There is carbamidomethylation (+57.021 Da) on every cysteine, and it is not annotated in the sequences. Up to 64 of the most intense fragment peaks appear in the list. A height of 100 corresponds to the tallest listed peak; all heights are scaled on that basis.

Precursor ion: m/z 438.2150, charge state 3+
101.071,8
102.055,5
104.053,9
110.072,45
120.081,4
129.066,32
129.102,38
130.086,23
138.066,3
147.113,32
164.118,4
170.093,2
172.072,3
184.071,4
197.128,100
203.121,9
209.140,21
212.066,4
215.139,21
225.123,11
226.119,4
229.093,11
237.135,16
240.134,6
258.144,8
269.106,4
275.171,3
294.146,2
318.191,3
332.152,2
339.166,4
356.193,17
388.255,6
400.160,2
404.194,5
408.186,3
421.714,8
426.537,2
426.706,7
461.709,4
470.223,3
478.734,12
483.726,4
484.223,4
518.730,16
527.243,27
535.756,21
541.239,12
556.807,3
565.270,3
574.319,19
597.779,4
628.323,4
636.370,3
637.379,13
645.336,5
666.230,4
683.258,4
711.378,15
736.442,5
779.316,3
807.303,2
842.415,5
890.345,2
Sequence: EINNMHGELQK
Chance of being right: 0.99
Elemental formula: C54H89N17O19S | Theoretical neutral mass: 1311.6241 Da | Precursor error: -0.7 ppm | Bonds covered: 8 of 10 | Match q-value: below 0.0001
Labelled peaks:
- immonium Q, 101.071
- a1, 102.055
- immonium M, 104.053
- immonium H, 110.072
- y1-H2O, 129.102
- y1-NH3, 130.086
- y1, 147.113
- a2, 215.139
- b2-H2O, 225.123
- NN internal, 229.093
- y2-NH3, 258.144
- MH internal, 269.106
- y2, 275.171
- b3-H2O, 339.166
- y6 2+, 356.193
- y3, 388.255
- y7 2+, 421.714
- y8-NH3 2+, 470.223
- y8 2+, 478.734
- y9-NH3 2+, 527.243
- y9 2+, 535.756
- y5, 574.319
- y6, 711.378
- b7-NH3, 779.316
- y7, 842.415

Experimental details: Organism: Nematostella vectensis. enzyme=trypsin. Instrument used: Q Exactive. Fragmentation used: HCD.